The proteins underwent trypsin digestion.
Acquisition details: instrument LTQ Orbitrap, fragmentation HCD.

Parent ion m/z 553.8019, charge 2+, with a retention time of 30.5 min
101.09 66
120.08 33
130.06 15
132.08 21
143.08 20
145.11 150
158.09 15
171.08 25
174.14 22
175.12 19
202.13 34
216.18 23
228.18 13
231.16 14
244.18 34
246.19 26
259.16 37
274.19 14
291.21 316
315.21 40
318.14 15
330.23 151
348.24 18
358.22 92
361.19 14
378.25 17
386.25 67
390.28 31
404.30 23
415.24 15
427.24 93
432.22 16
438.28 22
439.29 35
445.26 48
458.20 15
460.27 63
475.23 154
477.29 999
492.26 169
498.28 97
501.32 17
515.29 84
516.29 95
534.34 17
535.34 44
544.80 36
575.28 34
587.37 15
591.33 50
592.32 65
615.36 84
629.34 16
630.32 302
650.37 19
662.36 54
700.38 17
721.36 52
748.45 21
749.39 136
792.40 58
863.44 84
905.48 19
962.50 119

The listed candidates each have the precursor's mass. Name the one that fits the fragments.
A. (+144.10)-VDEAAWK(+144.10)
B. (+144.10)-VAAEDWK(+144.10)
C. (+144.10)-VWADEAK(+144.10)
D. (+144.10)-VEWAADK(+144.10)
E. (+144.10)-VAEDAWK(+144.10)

It is B, (+144.10)-VAAEDWK(+144.10). Matched fragment ions of the b and y series: 6 for A, 13 for B, 4 for C, 4 for D and 8 for E.

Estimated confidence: fairly confident
Annotated peaks: AA internal = 143.08; intact tag = 145.11; a1 = 216.18; b1 = 244.18; y1-NH3 = 274.19; y1 = 291.21; b2 = 315.21; y4^2+ = 361.19; b3 = 386.25; y6^2+ = 432.22; y2-NH3 = 460.27; y2 = 477.29; b4 = 515.29; precursor-H2O^2+ = 544.80; y3 = 592.32; b5 = 630.32; y4 = 721.36; y5 = 792.40; y6 = 863.44